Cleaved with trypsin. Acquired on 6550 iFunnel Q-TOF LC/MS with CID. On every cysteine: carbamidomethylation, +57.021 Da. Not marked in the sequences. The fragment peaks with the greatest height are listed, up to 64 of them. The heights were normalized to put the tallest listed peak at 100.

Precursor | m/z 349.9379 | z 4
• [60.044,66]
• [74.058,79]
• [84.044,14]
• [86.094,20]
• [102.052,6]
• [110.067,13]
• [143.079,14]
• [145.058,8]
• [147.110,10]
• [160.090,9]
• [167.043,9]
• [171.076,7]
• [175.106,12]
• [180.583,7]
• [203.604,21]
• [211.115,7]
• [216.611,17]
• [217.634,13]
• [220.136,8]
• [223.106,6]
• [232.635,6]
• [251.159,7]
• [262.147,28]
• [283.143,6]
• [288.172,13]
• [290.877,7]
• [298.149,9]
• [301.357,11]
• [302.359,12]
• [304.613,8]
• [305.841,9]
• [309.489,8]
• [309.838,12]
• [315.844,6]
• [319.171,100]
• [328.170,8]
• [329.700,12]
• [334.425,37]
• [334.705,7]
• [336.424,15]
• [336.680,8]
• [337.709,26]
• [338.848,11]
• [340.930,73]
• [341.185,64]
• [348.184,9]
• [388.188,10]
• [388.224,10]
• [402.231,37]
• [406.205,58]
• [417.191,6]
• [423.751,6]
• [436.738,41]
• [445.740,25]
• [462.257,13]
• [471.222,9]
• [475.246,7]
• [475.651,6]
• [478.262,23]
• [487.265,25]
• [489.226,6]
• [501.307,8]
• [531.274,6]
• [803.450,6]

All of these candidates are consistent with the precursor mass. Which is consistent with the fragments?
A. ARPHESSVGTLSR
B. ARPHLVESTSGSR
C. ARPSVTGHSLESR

B fits best.

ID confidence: near certain
Peak annotations: 60.044: imm(S); 84.044: imm(E-H2O); 86.094: imm(L/I); 160.090: y3++; 203.604: y4++; 211.115: b2-NH3; 262.147: y2; 288.172: b5++; 319.171: y3; 337.709: b6++; 388.188: y4-H2O; 402.231: b7++; 406.205: y4; 436.738: b8-H2O++; 445.740: b8++; 462.257: b4; 487.265: b9-H2O++; 531.274: b10-NH3++; 803.450: b7